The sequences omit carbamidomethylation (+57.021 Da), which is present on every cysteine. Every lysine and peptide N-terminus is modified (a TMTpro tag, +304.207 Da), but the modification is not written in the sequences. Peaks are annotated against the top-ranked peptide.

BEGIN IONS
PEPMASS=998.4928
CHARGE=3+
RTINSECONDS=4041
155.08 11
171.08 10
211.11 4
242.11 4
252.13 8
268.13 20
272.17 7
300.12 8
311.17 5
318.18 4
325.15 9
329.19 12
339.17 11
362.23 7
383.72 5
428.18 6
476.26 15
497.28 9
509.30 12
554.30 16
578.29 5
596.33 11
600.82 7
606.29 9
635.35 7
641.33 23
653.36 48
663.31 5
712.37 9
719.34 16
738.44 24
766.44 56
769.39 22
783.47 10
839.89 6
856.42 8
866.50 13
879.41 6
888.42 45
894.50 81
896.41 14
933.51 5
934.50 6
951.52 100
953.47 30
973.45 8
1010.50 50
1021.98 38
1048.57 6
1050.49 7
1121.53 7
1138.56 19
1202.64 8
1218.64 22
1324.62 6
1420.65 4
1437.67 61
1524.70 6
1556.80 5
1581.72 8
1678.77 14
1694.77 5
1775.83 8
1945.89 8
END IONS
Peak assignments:
m/z 272.17: y2 +PR
m/z 329.19: y3 +G
m/z 497.28: y5 +PA
m/z 554.30: y6 +G
m/z 641.33: y7 +S
m/z 712.37: y8 +A
m/z 769.39: y9 +G
m/z 856.42: y10 +S
m/z 953.47: y11 +P
m/z 1010.50: y12 +G
m/z 1138.56: y13 +Q
m/z 1324.62: y15 +GE
m/z 1437.67: y16 +P[+15.9949]
m/z 719.34: y16²⁺
m/z 1524.70: y17 +S
m/z 1581.72: y18 +G
m/z 1678.77: y19 +P
m/z 839.89: y19²⁺
m/z 1775.83: y20 +P
m/z 888.42: y20²⁺
m/z 1945.89: y22 +P[+15.9949]G
m/z 973.45: y22²⁺
m/z 1021.98: y23²⁺ +P
m/z 1050.49: y24²⁺ +G
m/z 362.23: b1 +G
m/z 509.30: b2 +F
m/z 596.33: b3 +S
m/z 653.36: b4 +G
m/z 766.44: b5 +L
m/z 894.50: b6 +Q
m/z 951.52: b7 +G
m/z 1048.57: b8 +P
m/z 1218.64: b10 +P[+15.9949]G
m/z 1556.80: b14
m/z 1121.53: y13-NH3
m/z 1420.65: y16-NH3
m/z 879.41: y20-H2O²⁺
m/z 635.35: b4-H2O
m/z 933.51: b7-H2O
m/z 934.50: b7-NH3
m/z 738.44: a5
m/z 866.50: a6
m/z 155.08: int GP
m/z 171.08: int P[+15.9949]G
m/z 211.11: int PP[+15.9949]
m/z 242.11: int PGS
m/z 252.13: int GPP
m/z 268.13: int GPP[+15.9949]
m/z 300.12: int P[+15.9949]GE
m/z 325.15: int GPP[+15.9949]G
m/z 339.17: int PPGS
m/z 428.18: int P[+15.9949]GEQ
Potential peptides:
1) GFSGLQGPP[+15.9949]GPPGSP[+15.9949]GEQGPSGASGPAGPR: 70%

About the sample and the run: Source species: Homo sapiens. Protein cleavage by trypsin. MS2 spectra: HCD, acquired on Orbitrap Exploris 480.